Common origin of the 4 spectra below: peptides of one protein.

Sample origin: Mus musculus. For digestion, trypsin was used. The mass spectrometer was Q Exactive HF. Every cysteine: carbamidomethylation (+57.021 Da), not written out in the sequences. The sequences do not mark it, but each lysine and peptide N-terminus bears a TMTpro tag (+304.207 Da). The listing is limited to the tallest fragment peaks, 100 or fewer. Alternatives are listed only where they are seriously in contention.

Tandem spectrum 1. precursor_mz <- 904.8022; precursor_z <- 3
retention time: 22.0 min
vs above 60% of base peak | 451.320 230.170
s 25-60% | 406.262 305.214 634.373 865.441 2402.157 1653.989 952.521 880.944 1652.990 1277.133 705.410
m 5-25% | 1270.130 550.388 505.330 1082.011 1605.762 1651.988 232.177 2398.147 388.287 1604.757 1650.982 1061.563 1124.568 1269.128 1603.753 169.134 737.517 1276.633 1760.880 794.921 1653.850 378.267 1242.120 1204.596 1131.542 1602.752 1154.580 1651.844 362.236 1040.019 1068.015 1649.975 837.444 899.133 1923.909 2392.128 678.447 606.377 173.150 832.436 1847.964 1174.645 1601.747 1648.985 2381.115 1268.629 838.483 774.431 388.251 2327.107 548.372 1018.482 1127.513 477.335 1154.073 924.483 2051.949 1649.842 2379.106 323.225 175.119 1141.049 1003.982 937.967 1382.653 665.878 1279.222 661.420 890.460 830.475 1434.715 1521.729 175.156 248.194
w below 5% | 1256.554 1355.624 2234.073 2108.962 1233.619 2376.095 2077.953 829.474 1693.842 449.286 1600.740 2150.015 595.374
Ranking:
#1 TVEACPVIREEGDNCQVK - confident
Identified fragments: 451.320 (y1); 550.388 (y2); 678.447 (y3); 838.483 (y4); 952.521 (y5); 1124.568 (y7); 1382.653 (y9); 1651.844 (y11); 1847.964 (y13); 924.483 (y13(2+)); 1040.019 (y15(2+)); 1154.073 (y17(2+)); 406.262 (b1); 505.330 (b2); 634.373 (b3); 705.410 (b4); 865.441 (b5); 1061.563 (b7); 1174.645 (b8); 665.878 (b9(2+)); 794.921 (b11(2+)); 1760.880 (b13); 880.944 (b13(2+)); 937.967 (b14(2+)); 1082.011 (b16(2+)); 1131.542 (b17(2+)); 661.420 (y3-NH3); 1521.729 (y10-NH3); 378.267 (a1); 477.335 (a2); 606.377 (a3); 837.444 (a5); 899.133 (precursor-NH3(3+)); 305.214 (intact tag); 1154.580 (y17(2+)+i)

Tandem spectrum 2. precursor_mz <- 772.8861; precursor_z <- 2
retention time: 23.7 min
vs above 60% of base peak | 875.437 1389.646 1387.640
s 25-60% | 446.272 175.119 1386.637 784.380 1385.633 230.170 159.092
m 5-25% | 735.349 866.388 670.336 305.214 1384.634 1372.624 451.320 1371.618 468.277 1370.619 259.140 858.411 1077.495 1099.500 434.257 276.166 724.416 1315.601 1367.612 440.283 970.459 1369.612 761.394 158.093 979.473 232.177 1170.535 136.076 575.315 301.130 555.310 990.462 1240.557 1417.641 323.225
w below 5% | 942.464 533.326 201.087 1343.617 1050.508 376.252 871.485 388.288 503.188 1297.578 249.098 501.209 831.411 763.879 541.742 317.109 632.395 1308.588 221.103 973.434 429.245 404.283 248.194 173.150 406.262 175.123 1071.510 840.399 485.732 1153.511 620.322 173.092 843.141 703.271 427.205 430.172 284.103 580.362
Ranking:
#1 YSDNWEAVTR - confident
Identified fragments: 175.119 (y1); 276.166 (y2); 446.272 (y4); 575.315 (y5); 761.394 (y6); 875.437 (y7); 990.462 (y8); 1077.495 (y9); 468.277 (b1); 555.310 (b2); 670.336 (b3); 784.380 (b4); 970.459 (b5); 1099.500 (b6); 1170.535 (b7); 158.093 (y1-NH3); 259.140 (y2-NH3); 429.245 (y4-NH3); 858.411 (y7-NH3); 973.434 (y8-NH3); 1153.511 (b7-NH3); 440.283 (a1); 942.464 (a5); 1071.510 (a6); 763.879 (precursor-H2O(2+)); 173.092 (internal EA-CO); 201.087 (internal EA); 301.130 (internal NW); 317.109 (internal SDN); 430.172 (internal NWE); 501.209 (internal NWEA); 503.188 (internal SDNW); 136.076 (imm. Y); 159.092 (imm. W); 305.214 (intact tag)

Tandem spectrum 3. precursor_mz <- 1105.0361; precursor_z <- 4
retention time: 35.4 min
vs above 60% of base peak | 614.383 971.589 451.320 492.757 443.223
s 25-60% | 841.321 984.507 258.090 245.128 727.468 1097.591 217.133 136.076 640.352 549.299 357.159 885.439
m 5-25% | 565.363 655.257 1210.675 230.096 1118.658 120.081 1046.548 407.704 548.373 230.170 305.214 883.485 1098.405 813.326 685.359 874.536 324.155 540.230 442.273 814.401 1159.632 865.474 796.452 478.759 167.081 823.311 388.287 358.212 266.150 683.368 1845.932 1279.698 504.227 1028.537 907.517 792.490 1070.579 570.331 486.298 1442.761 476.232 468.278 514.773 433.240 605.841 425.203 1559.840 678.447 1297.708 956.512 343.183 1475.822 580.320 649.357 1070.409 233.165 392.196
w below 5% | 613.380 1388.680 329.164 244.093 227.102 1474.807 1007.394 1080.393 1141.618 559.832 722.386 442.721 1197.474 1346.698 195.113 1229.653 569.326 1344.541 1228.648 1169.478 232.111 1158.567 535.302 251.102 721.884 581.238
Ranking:
#1 HQDEAVILSYVNGDPCPPETDDGEPCVFPFIYK - confident
Identified fragments: 451.320 (y1); 614.383 (y2); 727.468 (y3); 874.536 (y4); 971.589 (y5); 486.298 (y5(2+)); 1118.658 (y6); 559.832 (y6(2+)); 1474.807 (y9); 442.273 (b1); 570.331 (b2); 685.359 (b3); 343.183 (b3(2+)); 814.401 (b4); 407.704 (b4(2+)); 885.439 (b5); 443.223 (b5(2+)); 984.507 (b6); 492.757 (b6(2+)); 1097.591 (b7); 549.299 (b7(2+)); 1210.675 (b8); 605.841 (b8(2+)); 1297.708 (b9); 649.357 (b9(2+)); 1559.840 (b11); 1845.932 (b14); 1279.698 (b9-H2O); 640.352 (b9-H2O(2+)); 1442.761 (b10-H2O); 721.884 (b10-H2O(2+)); 956.512 (a6); 195.113 (internal PP); 217.133 (internal FP-CO); 227.102 (internal PE); 230.096 (internal PC-CO); 244.093 (internal QD); 245.128 (internal FP); 251.102 (internal SY); 258.090 (internal PC); 324.155 (internal PPE); 357.159 (internal PCV); 358.212 (internal PFI); 392.196 (internal FPF); 425.203 (internal PPET); 504.227 (internal PCVF); 540.230 (internal PPETD); 581.238 (internal PCPPE); 655.257 (internal PPETDD); 120.081 (imm. F); 136.076 (imm. Y); 305.214 (intact tag); 722.386 (b10-H2O(2+)+i); 1475.822 (y9+i)

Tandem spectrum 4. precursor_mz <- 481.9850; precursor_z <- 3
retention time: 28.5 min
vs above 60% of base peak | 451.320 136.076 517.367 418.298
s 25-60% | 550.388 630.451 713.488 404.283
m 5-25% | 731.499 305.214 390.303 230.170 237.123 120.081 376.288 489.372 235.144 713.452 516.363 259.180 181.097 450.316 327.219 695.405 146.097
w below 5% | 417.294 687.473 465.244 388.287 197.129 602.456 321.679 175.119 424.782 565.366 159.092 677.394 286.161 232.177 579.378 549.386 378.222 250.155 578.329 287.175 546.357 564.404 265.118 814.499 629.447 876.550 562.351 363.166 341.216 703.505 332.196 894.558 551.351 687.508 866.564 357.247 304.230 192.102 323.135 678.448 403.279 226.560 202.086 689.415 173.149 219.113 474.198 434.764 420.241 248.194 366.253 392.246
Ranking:
#1 LVLTYVK - confident
Identified fragments: 451.320 (y1); 550.388 (y2); 713.452 (y3); 814.499 (y4); 418.298 (b1); 517.367 (b2); 630.451 (b3); 731.499 (b4); 894.558 (b5); 713.488 (b4-H2O); 876.550 (b5-H2O); 390.303 (a1); 489.372 (a2); 602.456 (a3); 703.505 (a4); 866.564 (a5); 237.123 (internal TY-CO); 265.118 (internal TY); 136.076 (imm. Y); 305.214 (intact tag)

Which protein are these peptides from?
Cation-independent mannose-6-phosphate receptor (Igf2r, Q07113).